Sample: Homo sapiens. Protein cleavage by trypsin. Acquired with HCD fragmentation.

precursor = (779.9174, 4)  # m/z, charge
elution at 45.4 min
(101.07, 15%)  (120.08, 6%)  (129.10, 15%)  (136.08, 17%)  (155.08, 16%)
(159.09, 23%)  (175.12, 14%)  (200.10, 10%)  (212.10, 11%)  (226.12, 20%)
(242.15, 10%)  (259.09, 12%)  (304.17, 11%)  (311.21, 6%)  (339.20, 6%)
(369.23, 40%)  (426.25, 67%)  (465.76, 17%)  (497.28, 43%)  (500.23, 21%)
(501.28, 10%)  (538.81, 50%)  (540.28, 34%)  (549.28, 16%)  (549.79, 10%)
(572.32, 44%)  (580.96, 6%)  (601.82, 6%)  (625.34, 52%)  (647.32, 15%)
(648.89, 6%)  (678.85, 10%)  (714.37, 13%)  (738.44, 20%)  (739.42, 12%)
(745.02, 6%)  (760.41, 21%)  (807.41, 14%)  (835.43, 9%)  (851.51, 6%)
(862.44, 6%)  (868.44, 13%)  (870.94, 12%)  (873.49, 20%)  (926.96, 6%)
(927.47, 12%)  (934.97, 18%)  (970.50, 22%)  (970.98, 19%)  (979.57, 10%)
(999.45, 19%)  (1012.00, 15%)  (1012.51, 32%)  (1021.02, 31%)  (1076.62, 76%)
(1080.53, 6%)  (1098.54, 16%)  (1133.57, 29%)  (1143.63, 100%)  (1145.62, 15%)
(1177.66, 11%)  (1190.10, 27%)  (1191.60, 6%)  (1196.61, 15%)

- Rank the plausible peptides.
  (-17.03)-QRHELLLGAGSGPGAGQQQATPGALLQAGPPR
Probability correct: 99%

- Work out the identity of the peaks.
  101.07 immonium Q, 155.08 internal GP, 175.12 y1, 200.10 internal QA, 212.10 internal GPG, 226.12 internal PGA, 242.15 internal LQ, 339.20 internal PGAL, 369.23 y3, 426.25 y4, 465.76 b8++, 497.28 y5, 501.28 b9++, 538.81 y11++, 580.96 b18+++, 601.82 b12++, 625.34 y6, 647.32 b5, 678.85 b14++, 714.37 b15++, 760.41 b6, 851.51 y8, 862.44 b18-NH3++, 870.94 b18++, 873.49 b7, 934.97 b19++, 970.50 b20++, 979.57 y10, 1012.00 b21-H2O++, 1012.51 b21-NH3++, 1021.02 b21++, 1076.62 y11, 1133.57 b24++, 1145.62 b11, 1177.66 y12, 1190.10 b25++